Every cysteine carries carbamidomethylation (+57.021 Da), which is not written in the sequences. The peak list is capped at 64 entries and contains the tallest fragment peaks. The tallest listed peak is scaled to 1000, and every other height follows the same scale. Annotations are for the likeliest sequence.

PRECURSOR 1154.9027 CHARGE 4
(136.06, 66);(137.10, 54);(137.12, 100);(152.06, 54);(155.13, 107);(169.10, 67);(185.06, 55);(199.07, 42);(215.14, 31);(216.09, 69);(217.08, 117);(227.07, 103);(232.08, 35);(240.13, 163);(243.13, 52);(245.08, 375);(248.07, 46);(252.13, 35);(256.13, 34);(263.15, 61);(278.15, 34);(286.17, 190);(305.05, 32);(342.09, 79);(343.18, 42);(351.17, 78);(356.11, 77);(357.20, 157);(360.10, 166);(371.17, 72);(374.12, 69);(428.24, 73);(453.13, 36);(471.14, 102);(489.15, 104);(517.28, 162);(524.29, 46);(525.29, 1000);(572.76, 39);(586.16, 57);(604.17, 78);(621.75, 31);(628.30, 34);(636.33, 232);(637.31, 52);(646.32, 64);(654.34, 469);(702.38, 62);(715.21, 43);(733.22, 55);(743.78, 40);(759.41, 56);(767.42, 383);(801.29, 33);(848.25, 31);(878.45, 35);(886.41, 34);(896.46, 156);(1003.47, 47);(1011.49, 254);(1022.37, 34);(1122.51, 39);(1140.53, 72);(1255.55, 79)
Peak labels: -
Sequence: unidentified

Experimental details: The sample was obtained from Homo sapiens. The mass spectrometer used for acquisition was Orbitrap Fusion.